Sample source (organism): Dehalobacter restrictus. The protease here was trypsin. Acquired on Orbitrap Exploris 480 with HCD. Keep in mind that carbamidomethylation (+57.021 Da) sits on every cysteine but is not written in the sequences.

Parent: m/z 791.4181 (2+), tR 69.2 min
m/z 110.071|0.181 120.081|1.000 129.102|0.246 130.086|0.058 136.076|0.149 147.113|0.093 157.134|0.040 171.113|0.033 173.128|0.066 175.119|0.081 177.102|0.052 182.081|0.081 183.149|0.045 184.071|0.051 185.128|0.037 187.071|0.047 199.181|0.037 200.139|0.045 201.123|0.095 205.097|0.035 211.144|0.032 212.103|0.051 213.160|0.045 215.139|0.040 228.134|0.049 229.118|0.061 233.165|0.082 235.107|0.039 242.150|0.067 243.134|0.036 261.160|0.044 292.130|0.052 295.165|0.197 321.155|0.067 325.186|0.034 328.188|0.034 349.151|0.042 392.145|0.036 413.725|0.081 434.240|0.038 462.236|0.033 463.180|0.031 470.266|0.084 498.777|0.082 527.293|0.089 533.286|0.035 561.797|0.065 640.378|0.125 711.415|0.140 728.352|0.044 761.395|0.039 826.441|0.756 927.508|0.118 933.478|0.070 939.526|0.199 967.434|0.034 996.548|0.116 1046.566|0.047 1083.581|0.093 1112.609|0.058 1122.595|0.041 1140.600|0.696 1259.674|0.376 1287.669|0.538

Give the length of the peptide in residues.
It contains 14 residues.

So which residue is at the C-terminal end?
Tyrosine, symbol Y.

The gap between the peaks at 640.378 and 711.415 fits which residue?
The spacing comes out at 71.037. That corresponds to alanine (A), residue mass 71.037.

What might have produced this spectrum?
RLQEIADIGSGFIY
Certainty: very strong, 99%

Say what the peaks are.
m/z 182.081: y1+
m/z 295.165: y2+
m/z 527.293: b4+
m/z 640.378: b5+
m/z 711.415: b6+
m/z 826.441: b7+
m/z 413.725: b7++
m/z 939.526: b8+
m/z 470.266: b8++
m/z 996.548: b9+
m/z 498.777: b9++
m/z 1083.581: b10+
m/z 1140.600: b11+
m/z 1287.669: b12+
m/z 533.286: b10-H2O++
m/z 1122.595: b11-H2O+
m/z 561.797: b11-H2O++
m/z 1112.609: a11+
m/z 1259.674: a12+
m/z 157.134: int. IA-CO
m/z 171.113: int. IG
m/z 177.102: int. GF-CO
m/z 185.128: int. IA
m/z 187.071: int. AD
m/z 201.123: int. DI-CO
m/z 205.097: int. GF
m/z 215.139: int. EI-CO
m/z 229.118: int. DI
m/z 233.165: int. FI-CO
m/z 242.150: int. LQ
m/z 243.134: int. EI
m/z 261.160: int. FI
m/z 292.130: int. SGF
m/z 349.151: int. GSGF
m/z 120.081: imm. F
m/z 136.076: imm. Y